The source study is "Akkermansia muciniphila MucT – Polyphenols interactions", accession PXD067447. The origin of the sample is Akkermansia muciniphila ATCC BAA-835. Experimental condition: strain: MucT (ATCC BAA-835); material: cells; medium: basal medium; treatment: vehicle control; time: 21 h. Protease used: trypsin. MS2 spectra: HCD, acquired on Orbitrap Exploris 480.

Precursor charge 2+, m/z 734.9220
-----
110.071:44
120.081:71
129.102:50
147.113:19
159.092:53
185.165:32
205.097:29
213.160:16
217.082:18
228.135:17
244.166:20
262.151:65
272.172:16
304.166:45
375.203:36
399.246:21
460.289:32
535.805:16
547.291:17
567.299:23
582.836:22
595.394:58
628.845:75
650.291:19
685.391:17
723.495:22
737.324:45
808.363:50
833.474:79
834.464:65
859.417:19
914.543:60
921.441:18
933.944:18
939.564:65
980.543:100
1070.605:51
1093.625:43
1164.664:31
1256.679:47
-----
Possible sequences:
1) VIWMSEKPLLPR (confidence 0.99)
Mods: none
Chemical formula: C69H113N17O16S
Monoisotopic mass: 1467.8272 Da
Mass error: +1.5 ppm
Intensity explained: 30%
Backbone bonds with an ion: 7 of 11
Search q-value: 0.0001
From protein: Sulfate adenylyltransferase subunit 1 (cysN, B2URN7)
Protein positions: 329-340
Measured neutral mass: 1467.829 Da
Order not shown by the fragments: S5-E6, P8-L10, P11-R12
Peak labels: 159.09 immonium W, 185.17 a2, 213.16 b2, 272.17 y2, 535.81 y9++, 595.39 y5, 628.85 y10++, 685.39 y11++, 723.50 y6, 939.56 y8, 1070.61 y9, 1256.68 y10